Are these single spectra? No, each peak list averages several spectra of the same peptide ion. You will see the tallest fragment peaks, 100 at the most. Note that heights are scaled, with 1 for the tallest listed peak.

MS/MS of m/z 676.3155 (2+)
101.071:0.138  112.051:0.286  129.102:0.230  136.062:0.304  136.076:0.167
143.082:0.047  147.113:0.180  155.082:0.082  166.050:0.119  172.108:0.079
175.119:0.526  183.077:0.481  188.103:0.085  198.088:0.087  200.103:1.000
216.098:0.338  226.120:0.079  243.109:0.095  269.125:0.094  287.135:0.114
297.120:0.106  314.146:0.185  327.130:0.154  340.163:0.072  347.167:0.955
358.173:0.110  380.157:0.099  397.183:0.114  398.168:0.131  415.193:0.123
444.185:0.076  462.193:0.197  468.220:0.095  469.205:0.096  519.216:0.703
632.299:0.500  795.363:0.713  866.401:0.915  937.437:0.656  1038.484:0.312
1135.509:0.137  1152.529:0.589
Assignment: AQNTAAYIGN[Deamidated]GDR
Match probability: 99%
Competing matches: n/a
Monoisotopic mass: 1350.6164 Da
Marked peaks: 101.071 = immonium Q, 136.076 = immonium Y, 143.082 = AA internal, 172.108 = a2, 175.119 = y1, 183.077 = b2-NH3, 188.103 = NT-CO internal, 198.088 = NT-H2O internal, 200.103 = b2, 216.098 = NT internal, 243.109 = QN internal, 269.125 = NTA-H2O internal, 287.135 = NTA internal, 297.120 = b3-NH3, 314.146 = b3, 347.167 = y3, 358.173 = NTAA internal, 397.183 = b4-H2O, 398.168 = b4-NH3, 415.193 = b4, 444.185 = y4-H2O, 462.193 = y4, 468.220 = b5-H2O, 519.216 = y5, 632.299 = y6, 795.363 = y7, 866.401 = y8, 937.437 = y9, 1038.484 = y10, 1135.509 = y11-NH3, 1152.529 = y11

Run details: Sample source (organism): Escherichia coli. How were the ions fragmented? By HCD.